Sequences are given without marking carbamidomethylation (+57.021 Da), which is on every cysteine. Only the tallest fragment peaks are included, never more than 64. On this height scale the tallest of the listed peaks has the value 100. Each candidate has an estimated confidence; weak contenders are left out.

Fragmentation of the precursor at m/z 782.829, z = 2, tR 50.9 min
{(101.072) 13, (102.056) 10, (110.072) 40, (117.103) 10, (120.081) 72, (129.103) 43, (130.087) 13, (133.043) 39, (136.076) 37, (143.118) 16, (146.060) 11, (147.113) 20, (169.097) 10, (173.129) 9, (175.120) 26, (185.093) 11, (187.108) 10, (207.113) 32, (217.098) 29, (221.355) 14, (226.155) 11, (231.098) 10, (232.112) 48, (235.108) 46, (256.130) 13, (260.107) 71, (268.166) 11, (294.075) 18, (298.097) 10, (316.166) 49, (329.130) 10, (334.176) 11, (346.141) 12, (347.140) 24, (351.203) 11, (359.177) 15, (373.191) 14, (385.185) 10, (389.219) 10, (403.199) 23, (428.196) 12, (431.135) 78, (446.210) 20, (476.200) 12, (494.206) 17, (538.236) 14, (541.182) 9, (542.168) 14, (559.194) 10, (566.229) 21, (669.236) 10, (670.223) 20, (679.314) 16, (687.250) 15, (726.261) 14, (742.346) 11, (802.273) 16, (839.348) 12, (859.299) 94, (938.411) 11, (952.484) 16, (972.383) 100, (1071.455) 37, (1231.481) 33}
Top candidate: FSVCVLGDQQHCD (99%)
Intensity explained: 68%
Cleavages seen: 10 of 12
From protein: Large ribosomal subunit protein uL1 (RPL10A, P62906)
Residues: 63-75
Precursor neutral mass: 1563.643 Da
Assignments: 101.072 Q immonium; 110.072 H immonium; 120.081 F immonium; 133.043 C(cam) immonium; 169.097 int. SV-H2O; 187.108 int. SV; 207.113 a2; 217.098 b2-H2O; 232.112 int. VC-CO; 235.108 b2; 260.107 int. VC; 294.075 y2; 298.097 int. HC; 316.166 b3-H2O; 329.130 int. SVC-H2O; 334.176 b3; 347.140 int. SVC; 359.177 int. VCV; 373.191 int. CVL; 431.135 y3; 476.200 b4-H2O; 494.206 b4; 541.182 y4-H2O; 542.168 y4-NH3; 559.194 y4; 669.236 y5-H2O; 670.223 y5-NH3; 687.250 y5; 802.273 y6; 859.299 y7; 972.383 y8; 1071.455 y9; 1231.481 y10

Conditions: The sample was obtained from Homo sapiens. Experimental condition: material: liver tissue; method: LC-MS/MS, Q Exactive HF. The data were collected using HCD fragmentation.